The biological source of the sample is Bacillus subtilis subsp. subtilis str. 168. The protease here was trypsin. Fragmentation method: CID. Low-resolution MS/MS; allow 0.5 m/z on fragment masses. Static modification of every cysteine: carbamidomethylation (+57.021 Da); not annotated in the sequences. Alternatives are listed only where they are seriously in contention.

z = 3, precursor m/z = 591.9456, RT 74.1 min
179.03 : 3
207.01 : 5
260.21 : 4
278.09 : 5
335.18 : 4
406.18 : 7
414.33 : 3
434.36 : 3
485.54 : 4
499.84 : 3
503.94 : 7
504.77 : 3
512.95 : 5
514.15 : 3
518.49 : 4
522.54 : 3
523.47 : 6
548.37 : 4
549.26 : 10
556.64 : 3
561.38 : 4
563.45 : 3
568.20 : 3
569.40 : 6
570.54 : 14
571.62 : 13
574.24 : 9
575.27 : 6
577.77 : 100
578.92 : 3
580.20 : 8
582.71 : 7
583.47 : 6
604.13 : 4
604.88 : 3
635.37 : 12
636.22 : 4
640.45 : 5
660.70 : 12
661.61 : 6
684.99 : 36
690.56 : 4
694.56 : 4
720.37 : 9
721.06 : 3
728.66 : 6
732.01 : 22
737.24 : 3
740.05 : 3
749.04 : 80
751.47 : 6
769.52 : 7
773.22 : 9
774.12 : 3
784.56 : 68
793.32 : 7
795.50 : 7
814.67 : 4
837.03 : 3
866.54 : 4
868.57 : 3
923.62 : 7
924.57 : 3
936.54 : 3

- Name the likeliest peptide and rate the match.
  (carb)-YAGAVRSCDDIQTFK 85%

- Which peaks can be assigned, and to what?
  b1 207.01, b2 278.09, b3 335.18, b4 406.18, y10(2+) 635.37, y11(2+) 684.99, y12(2+) 720.37, b13-18(2+) 732.01, y13(2+) 749.04, y6 751.47, y14(2+) 784.56, y7 866.54

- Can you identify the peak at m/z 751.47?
  Ion: y6. m/z: 751.47. Corresponds to the last 6 residues (DIQTFK), charge 1+.

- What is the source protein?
  Glutamine synthetase (glnA, P12425), residues 201 to 215.

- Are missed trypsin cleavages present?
  1, after R6.

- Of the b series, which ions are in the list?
  b1, b2, b3 and b4.